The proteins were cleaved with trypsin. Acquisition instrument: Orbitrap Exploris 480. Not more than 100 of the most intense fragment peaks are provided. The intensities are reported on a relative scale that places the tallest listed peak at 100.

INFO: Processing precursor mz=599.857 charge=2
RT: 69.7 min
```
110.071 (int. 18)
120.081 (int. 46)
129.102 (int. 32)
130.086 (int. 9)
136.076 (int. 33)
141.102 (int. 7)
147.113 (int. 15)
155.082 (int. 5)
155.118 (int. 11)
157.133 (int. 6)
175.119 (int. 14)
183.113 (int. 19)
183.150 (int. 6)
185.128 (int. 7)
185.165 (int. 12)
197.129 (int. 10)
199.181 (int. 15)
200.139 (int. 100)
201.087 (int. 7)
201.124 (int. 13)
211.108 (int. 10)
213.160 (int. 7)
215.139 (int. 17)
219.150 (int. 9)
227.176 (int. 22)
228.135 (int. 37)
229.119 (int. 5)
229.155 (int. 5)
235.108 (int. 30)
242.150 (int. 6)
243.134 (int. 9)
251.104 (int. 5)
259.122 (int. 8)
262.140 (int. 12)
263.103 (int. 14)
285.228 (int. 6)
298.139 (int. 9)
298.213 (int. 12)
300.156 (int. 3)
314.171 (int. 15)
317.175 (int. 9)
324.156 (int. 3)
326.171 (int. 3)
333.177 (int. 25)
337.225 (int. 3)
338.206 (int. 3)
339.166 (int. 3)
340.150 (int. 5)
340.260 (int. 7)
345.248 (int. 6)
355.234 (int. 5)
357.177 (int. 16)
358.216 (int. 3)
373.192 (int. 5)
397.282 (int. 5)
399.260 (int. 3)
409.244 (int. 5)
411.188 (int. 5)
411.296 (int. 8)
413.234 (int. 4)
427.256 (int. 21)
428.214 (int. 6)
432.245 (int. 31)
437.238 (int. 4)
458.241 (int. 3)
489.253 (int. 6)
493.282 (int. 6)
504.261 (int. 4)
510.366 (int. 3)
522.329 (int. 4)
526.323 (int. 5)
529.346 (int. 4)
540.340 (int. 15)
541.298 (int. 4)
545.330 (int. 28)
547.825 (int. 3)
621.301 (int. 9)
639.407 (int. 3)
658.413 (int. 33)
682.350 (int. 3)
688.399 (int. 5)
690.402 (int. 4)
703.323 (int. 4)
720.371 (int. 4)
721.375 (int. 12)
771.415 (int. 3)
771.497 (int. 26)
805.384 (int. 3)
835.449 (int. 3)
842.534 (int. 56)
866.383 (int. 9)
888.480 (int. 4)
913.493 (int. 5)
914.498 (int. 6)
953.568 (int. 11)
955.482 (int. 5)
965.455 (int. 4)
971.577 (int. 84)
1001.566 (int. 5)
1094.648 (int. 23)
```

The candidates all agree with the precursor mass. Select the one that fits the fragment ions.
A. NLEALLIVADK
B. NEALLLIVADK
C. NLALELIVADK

(A)
Per candidate, the matched b and y ions number 13 for A, 9 for B and 9 for C.

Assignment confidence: near certain
Fragment matches: 147.113 y1 +K | 262.140 y2 +D | 333.177 y3 +A | 432.245 y4 +V | 545.330 y5 +I | 658.413 y6 +L | 771.497 y7 +L | 842.534 y8 +A | 971.577 y9 +E | 228.135 b2 +NL | 357.177 b3 +E | 428.214 b4 +A | 541.298 b5 +L | 129.102 y1-18 | 130.086 y1-17 | 953.568 y9-18 | 211.108 b2-17 | 339.166 b3-18 | 340.150 b3-17 | 411.188 b4-17 | 200.139 a2 | 157.133 int. AL-28 | 185.128 int. AL | 185.165 int. IV-28 | 199.181 int. LL-28 | 201.087 int. EA | 213.160 int. IV | 215.139 int. LE-28 | 227.176 int. LL | 243.134 int. LE | 298.213 int. ALL | 314.171 int. LEA | 340.260 int. LLI | 397.282 int. LIVA | 411.296 int. ALLI | 427.256 int. LEAL